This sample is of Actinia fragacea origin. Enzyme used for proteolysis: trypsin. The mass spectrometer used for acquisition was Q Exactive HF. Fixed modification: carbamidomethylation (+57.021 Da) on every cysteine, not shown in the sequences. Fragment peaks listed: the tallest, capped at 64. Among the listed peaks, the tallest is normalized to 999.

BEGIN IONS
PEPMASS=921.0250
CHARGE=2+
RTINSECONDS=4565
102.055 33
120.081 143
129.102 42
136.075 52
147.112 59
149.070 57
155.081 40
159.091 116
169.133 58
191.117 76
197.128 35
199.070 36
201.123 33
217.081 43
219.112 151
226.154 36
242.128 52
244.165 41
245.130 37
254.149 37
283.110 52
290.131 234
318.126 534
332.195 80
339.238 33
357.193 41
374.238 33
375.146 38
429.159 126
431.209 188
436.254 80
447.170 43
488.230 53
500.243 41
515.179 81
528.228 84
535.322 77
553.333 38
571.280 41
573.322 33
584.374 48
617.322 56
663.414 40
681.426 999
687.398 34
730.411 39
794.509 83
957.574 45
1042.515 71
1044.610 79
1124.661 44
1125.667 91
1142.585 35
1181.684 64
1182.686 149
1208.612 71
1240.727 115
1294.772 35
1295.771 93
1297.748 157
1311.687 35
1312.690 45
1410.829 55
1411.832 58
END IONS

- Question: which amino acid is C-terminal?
  Lysine [K].

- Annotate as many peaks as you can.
  129.102	y_1-H2O
136.075	imm Y
147.112	y_1
155.081	int(GP)
159.091	imm W
169.133	int(PV-CO)
197.128	int(PV)
245.130	int(MI)
254.149	int(GPV)
290.131	a_2
318.126	b_2
374.238	y_3
431.209	b_3
436.254	int(PPIQ)
535.322	int(PPIQV)
584.374	y_5
681.426	y_6
794.509	y_7
957.574	y_8
1044.610	y_9
1125.667	y_10-H2O
1240.727	y_11
1297.748	y_12
1410.829	y_13
1411.832	y_13 M+1

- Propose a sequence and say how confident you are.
  WMILGPVSYIPPIQVK
Estimated probability: 99%
Competing matches: none in contention

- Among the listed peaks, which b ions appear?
  b2 and b3.

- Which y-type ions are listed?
  y1, y3, y5, y6, y7, y8, y9, y11, y12 and y13.